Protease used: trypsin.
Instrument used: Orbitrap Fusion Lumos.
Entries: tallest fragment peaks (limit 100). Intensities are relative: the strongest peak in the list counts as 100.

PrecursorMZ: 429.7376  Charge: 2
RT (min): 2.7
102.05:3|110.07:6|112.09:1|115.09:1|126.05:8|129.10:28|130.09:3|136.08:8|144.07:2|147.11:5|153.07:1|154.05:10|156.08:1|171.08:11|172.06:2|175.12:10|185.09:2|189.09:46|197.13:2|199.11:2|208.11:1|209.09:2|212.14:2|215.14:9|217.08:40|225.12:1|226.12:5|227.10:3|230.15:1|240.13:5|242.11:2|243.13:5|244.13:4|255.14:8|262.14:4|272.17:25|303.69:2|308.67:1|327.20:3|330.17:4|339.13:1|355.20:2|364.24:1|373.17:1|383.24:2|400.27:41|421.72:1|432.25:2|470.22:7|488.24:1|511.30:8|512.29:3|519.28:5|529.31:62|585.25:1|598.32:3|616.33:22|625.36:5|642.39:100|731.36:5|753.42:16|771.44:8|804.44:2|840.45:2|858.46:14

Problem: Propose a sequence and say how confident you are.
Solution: SELEKPR [very strong]

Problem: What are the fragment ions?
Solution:
102.05 → imm. E
112.09 → imm. R-17
175.12 → y1
189.09 → a2
215.14 → internal EL-28
217.08 → b2
225.12 → internal EL-18
243.13 → internal EL
255.14 → y2-17
272.17 → y2
330.17 → b3
355.20 → internal EKP
383.24 → y3-17
400.27 → y3
511.30 → y4-18
529.31 → y4
625.36 → y5-17
642.39 → y5
753.42 → y6-18
771.44 → y6
858.46 → precursor

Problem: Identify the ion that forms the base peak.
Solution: mz=642.39; ion=y5; description=the last 5 residues (LEKPR), charge 1+